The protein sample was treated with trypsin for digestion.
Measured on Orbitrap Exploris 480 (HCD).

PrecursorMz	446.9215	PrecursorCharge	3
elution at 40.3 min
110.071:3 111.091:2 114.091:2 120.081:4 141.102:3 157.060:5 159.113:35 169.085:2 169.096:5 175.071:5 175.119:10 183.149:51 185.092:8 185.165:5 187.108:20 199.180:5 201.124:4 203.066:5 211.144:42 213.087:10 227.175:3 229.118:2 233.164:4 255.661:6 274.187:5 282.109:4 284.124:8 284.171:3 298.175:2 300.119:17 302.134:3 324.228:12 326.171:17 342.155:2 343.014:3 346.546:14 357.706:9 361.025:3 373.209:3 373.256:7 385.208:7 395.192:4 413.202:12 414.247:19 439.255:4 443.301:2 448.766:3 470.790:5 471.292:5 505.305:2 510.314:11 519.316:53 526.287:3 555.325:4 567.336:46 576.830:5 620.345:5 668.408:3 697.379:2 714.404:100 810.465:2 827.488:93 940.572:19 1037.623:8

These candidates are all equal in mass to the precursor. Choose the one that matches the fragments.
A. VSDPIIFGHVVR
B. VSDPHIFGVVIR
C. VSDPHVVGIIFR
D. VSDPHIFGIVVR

VSDPIIFGHVVR, listed as A.

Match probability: 99%
Assigned peaks: 175.119 is y1 +R, 274.187 is y2 +V, 373.256 is y3 +V, 510.314 is y4 +H, 255.661 is y4²⁺, 567.336 is y5 +G, 284.171 is y5²⁺, 714.404 is y6 +F, 357.706 is y6²⁺, 827.488 is y7 +I, 414.247 is y7²⁺, 940.572 is y8 +I, 470.790 is y8²⁺, 1037.623 is y9 +P, 519.316 is y9²⁺, 346.546 is y9³⁺, 576.830 is y10²⁺ +D, 620.345 is y11²⁺ +S, 187.108 is b2 +VS, 302.134 is b3 +D, 697.379 is y6-NH3, 810.465 is y7-NH3, 169.096 is b2-H2O, 284.124 is b3-H2O, 159.113 is a2, 175.071 is SD-CO internal, 183.149 is PI-CO internal, 185.092 is DP-CO internal, 199.180 is II-CO internal, 203.066 is SD internal, 211.144 is PI internal, 213.087 is DP internal, 227.175 is II internal, 282.109 is SDP-H2O internal, 300.119 is SDP internal, 324.228 is PII internal, 326.171 is DPI internal, 342.155 is FGH internal, 413.202 is SDPI internal, 439.255 is DPII internal, 110.071 is immonium H, 120.081 is immonium F, 471.292 is y8²⁺+i